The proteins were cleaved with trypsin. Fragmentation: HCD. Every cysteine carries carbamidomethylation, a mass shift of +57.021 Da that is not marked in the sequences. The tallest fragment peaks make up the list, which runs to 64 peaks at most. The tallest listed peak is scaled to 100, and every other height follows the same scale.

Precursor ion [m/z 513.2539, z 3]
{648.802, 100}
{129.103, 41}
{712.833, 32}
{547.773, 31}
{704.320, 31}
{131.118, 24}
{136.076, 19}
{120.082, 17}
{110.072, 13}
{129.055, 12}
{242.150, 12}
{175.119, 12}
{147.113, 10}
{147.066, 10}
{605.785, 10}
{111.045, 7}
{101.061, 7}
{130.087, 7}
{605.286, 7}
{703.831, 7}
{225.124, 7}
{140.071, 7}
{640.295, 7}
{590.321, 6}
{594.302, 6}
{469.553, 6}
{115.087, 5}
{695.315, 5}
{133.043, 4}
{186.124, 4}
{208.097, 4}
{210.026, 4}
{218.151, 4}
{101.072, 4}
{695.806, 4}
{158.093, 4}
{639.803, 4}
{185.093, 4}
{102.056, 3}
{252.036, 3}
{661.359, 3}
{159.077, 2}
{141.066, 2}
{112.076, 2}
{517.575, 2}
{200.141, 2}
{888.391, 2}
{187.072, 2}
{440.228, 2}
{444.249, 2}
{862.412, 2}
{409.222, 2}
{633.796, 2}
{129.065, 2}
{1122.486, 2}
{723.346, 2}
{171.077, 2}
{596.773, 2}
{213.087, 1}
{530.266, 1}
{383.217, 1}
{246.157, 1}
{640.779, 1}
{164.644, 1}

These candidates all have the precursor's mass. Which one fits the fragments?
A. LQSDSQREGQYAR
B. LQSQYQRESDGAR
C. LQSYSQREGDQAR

A, which is LQSDSQREGQYAR. How many b and y ions match? 11 for A, 6 for B and 6 for C.

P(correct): 0.99
Assignments: 175.119 -> y1+, 246.157 -> y2+, 409.222 -> y3+, 594.302 -> y5+, 723.346 -> y6+, 440.228 -> y7++, 547.773 -> y9++, 605.286 -> y10++, 648.802 -> y11++, 712.833 -> y12++, 242.150 -> b2+, 158.093 -> y1-NH3+, 862.412 -> y7-NH3+, 596.773 -> y10-NH3++, 639.803 -> y11-H2O++, 640.295 -> y11-NH3++, 703.831 -> y12-H2O++, 704.320 -> y12-NH3++, 225.124 -> b2-NH3+, 159.077 -> int(EG-CO), 187.072 -> int(EG), 101.072 -> imm. Q, 102.056 -> imm. E, 136.076 -> imm. Y, 605.785 -> y10++ 13C